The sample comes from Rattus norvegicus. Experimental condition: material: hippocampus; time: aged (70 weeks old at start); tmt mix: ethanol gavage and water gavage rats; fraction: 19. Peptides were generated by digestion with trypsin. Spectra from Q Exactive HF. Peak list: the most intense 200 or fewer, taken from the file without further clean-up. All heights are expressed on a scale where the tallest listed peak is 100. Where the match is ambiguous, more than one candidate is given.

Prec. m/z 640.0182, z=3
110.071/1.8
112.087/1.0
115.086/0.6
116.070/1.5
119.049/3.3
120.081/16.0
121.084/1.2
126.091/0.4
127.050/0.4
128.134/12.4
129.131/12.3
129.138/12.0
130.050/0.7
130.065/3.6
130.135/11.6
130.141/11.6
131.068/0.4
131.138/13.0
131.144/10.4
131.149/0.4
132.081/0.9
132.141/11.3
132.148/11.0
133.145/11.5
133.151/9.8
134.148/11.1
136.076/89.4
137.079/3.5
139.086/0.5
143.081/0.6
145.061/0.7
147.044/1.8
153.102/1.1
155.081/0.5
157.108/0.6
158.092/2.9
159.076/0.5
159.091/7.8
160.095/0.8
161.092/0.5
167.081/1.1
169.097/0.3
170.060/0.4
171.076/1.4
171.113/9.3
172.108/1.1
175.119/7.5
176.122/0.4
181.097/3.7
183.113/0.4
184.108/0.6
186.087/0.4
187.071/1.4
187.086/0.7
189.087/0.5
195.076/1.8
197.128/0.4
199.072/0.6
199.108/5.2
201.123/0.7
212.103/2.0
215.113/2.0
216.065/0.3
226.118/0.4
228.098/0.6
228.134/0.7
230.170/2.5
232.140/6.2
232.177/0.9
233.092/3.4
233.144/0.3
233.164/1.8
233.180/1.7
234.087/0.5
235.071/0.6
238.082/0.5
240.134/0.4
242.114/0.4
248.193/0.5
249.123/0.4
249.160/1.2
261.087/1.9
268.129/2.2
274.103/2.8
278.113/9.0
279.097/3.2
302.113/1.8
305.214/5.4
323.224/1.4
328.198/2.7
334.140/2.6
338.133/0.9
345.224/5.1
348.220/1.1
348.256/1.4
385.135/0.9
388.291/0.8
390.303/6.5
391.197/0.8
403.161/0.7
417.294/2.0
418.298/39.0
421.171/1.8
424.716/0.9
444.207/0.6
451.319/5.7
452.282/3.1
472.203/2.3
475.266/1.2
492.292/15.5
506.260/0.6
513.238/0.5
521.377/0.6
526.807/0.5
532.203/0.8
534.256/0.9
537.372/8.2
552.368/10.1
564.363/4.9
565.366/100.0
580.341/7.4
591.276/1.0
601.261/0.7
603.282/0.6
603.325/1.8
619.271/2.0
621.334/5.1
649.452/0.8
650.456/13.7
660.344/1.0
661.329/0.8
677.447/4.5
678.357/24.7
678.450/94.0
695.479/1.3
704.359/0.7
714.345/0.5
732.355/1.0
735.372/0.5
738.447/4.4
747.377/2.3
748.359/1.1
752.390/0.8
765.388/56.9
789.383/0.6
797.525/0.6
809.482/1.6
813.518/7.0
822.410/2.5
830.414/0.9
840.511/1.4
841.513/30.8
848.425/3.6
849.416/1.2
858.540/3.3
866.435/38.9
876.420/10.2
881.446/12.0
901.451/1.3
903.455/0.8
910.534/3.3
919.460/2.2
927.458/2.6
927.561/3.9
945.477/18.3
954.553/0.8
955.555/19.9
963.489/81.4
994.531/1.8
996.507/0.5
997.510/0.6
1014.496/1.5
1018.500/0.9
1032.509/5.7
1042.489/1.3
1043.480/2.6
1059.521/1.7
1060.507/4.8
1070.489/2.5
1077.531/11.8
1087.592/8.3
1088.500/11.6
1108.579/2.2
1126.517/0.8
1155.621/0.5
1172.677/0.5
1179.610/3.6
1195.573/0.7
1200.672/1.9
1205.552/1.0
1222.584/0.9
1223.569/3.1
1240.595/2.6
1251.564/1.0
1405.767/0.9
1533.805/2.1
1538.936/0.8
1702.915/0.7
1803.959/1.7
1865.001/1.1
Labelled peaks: 175.119 (y(1)), 232.140 (y(2)), 345.224 (y(3)), 492.292 (y(4)), 621.334 (y(5)), 678.357 (y(6)), 765.388 (y(7)), 866.435 (y(8)), 963.489 (y(9)), 1077.531 (y(10)), 1240.595 (y(11)), 418.298 (b(1)), 565.366 (b(2)), 678.450 (b(3)), 841.513 (b(4)), 955.555 (b(5)), 157.108 (y(1)-H2O), 158.092 (y(1)-NH3), 215.113 (y(2)-NH3), 328.198 (y(3)-NH3), 475.266 (y(4)-NH3), 603.325 (y(5)-H2O), 660.344 (y(6)-H2O), 661.329 (y(6)-NH3), 747.377 (y(7)-H2O), 748.359 (y(7)-NH3), 848.425 (y(8)-H2O), 849.416 (y(8)-NH3), 424.716 (y(8)-H2O^2+), 945.477 (y(9)-H2O), 1059.521 (y(10)-H2O), 1060.507 (y(10)-NH3), 1222.584 (y(11)-H2O), 1223.569 (y(11)-NH3), 390.303 (a(1)), 537.372 (a(2)), 650.456 (a(3)), 813.518 (a(4)), 927.561 (a(5)), 127.050 (SG-H2O internal), 145.061 (SG internal), 159.076 (GE-CO internal), 161.092 (TS-CO internal), 171.076 (TS-H2O internal), 171.113 (LG internal), 181.097 (PT-H2O internal), 184.108 (NP-CO internal), 187.071 (GE internal), 189.087 (TS internal), 199.108 (PT internal), 212.103 (NP internal), 274.103 (SGE internal), 278.113 (YN internal), 334.140 (GEF internal), 391.197 (IYN internal), 421.171 (SGEF internal), 472.203 (PTSGE internal), 619.271 (PTSGEF internal), 112.087 (imm(R-NH3)), 120.081 (imm(F)), 136.076 (imm(Y)), 305.214 (cleaved tag), 128.134 (tag reporter), 129.131 (tag reporter), 129.138 (tag reporter), 130.135 (tag reporter), 130.141 (tag reporter), 131.138 (tag reporter), 131.144 (tag reporter), 131.149 (tag reporter), 132.141 (tag reporter), 132.148 (tag reporter), 133.145 (tag reporter), 133.151 (tag reporter), 134.148 (tag reporter), 121.084 (imm(F) isotope), 137.079 (imm(Y) isotope), 176.122 (y(1) isotope), 233.144 (y(2) isotope)
Possible sequences:
- [TMTpro]-LFIYNPTSGEFLGR, probability 99%
Calculated mass: 1917.0321 Da
Mass error: +0.4 ppm
Matched intensity: 81%
Cleavages seen: 13 of 13
Neutral mass: 1917.033 Da
Order not shown by the fragments: none